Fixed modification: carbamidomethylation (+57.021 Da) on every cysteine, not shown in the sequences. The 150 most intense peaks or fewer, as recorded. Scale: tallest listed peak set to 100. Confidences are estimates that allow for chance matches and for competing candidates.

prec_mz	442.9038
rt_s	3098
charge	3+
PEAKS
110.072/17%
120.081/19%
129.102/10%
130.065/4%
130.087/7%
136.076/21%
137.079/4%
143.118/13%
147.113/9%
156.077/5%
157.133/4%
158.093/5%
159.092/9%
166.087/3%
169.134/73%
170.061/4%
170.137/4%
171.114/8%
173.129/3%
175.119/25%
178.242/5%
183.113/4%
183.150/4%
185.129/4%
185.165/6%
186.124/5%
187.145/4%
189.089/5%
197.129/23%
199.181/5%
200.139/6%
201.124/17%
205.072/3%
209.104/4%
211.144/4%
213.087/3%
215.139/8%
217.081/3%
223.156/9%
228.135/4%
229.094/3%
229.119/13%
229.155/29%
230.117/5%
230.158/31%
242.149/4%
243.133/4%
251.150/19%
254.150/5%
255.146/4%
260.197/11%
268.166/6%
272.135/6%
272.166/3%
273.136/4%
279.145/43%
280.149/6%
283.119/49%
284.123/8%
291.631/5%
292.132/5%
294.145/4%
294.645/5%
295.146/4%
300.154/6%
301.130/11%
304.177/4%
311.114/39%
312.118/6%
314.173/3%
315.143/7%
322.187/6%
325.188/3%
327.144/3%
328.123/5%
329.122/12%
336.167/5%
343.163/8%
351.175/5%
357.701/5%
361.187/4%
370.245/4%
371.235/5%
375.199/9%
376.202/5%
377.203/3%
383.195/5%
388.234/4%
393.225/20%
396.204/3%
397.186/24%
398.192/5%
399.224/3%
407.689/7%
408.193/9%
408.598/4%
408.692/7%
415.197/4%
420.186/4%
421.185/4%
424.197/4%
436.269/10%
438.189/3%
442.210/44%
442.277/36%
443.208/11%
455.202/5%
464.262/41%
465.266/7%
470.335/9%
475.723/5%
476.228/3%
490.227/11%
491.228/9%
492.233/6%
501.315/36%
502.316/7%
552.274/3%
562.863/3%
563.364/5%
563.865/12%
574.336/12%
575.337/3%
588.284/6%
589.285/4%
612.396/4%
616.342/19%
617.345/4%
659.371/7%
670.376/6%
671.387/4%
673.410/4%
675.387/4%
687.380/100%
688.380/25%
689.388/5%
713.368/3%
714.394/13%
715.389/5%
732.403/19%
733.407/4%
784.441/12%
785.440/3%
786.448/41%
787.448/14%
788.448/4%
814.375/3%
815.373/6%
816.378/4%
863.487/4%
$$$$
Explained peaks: 147.113: y1, 260.197: y2, 574.336: y4, 675.387: y5, 732.403: y6, 251.150: b2, 322.187: b3, 393.225: b4, 464.262: b5, 129.102: y1-H2O, 130.087: y1-NH3, 370.245: y3-H2O, 714.394: y6-H2O, 357.701: y6-H2O 2+, 304.177: b3-H2O, 223.156: a2, 436.269: a5, 110.072: H immonium, 159.092: W immonium, 465.266: b5 iso1, 575.337: y4 iso1, 733.407: y6 iso1
Candidate: HLAAAMGTWQLK
Confidence: firm
Also possible: none close
Calculated mass: 1325.6914 Da
Mass error: -1.4 ppm
Bonds covered: 9 of 11
Neutral mass: 1325.690 Da
Order not shown by the fragments: H1-L2, W9-Q10

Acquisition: The sample originates from Moorella thermoacetica ATCC 39073. Sample details: strain: ATCC 39073. enzyme=trypsin. The instrument in this experiment was Orbitrap Fusion Lumos; ions were fragmented by HCD.